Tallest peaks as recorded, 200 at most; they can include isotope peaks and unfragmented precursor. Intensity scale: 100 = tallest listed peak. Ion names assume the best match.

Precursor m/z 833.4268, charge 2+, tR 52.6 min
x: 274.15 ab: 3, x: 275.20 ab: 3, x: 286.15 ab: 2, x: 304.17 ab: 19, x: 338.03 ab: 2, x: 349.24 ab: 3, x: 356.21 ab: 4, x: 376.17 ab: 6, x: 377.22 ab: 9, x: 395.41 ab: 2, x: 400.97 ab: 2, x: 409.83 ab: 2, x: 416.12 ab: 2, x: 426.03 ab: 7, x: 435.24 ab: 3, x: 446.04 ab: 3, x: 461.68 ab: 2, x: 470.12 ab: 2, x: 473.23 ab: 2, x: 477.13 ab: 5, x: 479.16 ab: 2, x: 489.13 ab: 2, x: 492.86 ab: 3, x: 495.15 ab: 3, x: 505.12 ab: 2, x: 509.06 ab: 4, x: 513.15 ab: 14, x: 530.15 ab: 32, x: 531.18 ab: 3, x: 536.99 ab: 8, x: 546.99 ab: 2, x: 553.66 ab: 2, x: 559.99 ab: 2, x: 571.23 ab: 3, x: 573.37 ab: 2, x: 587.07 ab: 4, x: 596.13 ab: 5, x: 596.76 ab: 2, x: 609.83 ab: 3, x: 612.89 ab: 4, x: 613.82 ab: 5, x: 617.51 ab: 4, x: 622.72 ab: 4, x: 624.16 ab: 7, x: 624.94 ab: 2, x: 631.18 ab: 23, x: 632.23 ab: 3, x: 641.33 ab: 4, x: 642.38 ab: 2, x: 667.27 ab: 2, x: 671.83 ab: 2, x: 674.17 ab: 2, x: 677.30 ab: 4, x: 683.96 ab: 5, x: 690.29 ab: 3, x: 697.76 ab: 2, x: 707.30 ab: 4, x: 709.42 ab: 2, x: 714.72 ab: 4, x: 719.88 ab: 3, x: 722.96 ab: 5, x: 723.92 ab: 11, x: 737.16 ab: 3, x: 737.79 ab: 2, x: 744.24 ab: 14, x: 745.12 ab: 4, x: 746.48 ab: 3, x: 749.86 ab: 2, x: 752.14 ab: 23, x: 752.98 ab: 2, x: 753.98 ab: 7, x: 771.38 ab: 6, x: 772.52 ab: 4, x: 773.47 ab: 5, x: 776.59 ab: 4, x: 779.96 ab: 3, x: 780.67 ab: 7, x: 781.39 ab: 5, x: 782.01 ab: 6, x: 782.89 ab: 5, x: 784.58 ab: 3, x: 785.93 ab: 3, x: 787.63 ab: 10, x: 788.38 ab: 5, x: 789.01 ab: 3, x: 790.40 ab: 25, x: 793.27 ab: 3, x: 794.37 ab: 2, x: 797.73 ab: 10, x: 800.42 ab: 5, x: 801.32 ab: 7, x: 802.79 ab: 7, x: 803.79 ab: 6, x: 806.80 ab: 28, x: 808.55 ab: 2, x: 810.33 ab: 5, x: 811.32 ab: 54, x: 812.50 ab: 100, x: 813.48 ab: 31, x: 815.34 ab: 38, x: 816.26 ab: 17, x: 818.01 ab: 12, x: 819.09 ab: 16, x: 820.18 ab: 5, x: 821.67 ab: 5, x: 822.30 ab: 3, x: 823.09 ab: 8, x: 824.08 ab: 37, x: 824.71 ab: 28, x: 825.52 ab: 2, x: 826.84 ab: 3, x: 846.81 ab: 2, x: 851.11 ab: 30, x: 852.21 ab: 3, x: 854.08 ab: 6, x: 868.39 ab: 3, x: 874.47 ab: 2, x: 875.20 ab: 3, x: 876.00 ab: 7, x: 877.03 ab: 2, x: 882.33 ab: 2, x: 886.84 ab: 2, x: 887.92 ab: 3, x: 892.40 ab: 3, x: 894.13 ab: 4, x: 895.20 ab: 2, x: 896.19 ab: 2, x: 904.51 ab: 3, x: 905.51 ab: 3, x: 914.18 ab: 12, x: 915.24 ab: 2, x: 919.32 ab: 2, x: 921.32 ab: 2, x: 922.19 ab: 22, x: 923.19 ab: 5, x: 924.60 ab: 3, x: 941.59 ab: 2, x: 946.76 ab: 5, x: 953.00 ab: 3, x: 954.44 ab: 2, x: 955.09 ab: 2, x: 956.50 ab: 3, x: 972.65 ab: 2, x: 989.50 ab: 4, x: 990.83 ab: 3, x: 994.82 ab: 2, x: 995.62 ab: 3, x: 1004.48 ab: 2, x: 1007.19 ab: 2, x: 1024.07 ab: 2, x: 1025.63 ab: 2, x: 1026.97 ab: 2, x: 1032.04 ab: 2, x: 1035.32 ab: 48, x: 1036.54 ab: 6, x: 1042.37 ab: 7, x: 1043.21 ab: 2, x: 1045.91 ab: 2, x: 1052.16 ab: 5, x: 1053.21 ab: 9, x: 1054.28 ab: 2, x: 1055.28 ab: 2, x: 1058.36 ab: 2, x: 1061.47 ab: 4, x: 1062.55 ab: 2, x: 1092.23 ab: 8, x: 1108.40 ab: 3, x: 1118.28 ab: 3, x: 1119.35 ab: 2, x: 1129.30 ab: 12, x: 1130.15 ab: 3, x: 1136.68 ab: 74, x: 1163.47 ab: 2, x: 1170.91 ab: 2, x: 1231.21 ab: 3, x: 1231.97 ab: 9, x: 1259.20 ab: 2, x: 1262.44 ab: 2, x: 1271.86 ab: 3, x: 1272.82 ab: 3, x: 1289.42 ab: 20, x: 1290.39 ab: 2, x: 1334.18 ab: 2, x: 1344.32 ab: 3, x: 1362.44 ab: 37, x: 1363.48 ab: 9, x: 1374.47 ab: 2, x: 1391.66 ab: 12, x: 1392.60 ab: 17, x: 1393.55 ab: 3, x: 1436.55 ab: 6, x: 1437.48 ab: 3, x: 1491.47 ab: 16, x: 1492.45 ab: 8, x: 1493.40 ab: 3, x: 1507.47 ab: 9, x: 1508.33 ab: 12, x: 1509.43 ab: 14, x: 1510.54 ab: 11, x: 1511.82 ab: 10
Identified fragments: 304.17 y2+ +ER, 530.15 y4+ +PE, 631.18 y5+ +T, 744.24 y6+ +L, 815.34 y7+ +A, 914.18 y8+ +V, 1042.37 y9+ +Q, 1129.30 y10+ +S, 1289.42 y11+ +C(cam), 377.22 b1+ +(tmt)-F, 536.99 b2+ +C(cam), 624.16 b3+ +S, 752.14 b4+ +Q, 851.11 b5+ +V, 922.19 b6+ +A, 1035.32 b7+ +L, 1136.68 b8+ +T, 1362.44 b10+ +PE, 1491.47 b11+ +E, 509.06 a2+, 596.13 a3+, 824.08 precursor-H2O++, 531.18 y4+ iso1, 632.23 y5+ iso1, 745.12 y6+ iso1, 752.98 b4+ iso1, 816.26 y7+ iso1, 852.21 b5+ iso1, 915.24 y8+ iso1, 923.19 b6+ iso1, 1043.21 y9+ iso1, 1130.15 y10+ iso1, 1290.39 y11+ iso1, 1363.48 b10+ iso1, 1492.45 b11+ iso1
ID: (tmt)-FC(cam)SQVALTPEER
Probability correct: 99%
PTMs: a TMT 6/10/11-plex tag on the N-terminus and carbamidomethylation on C2 | Formula: C69[13C]4H117N18[15N]O23S | Theoretical neutral mass: 1664.8395 Da | Species: Mus musculus | Stretches of unproven order: P9-E10

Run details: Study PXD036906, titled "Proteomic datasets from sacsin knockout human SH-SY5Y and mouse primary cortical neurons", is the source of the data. Source species: Mus musculus. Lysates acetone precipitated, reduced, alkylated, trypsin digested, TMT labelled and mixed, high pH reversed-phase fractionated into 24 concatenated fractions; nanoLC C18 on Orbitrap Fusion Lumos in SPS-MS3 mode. Digested with trypsin. Fragmentation = CID. MS2 resolution: low (0.5 m/z tolerance).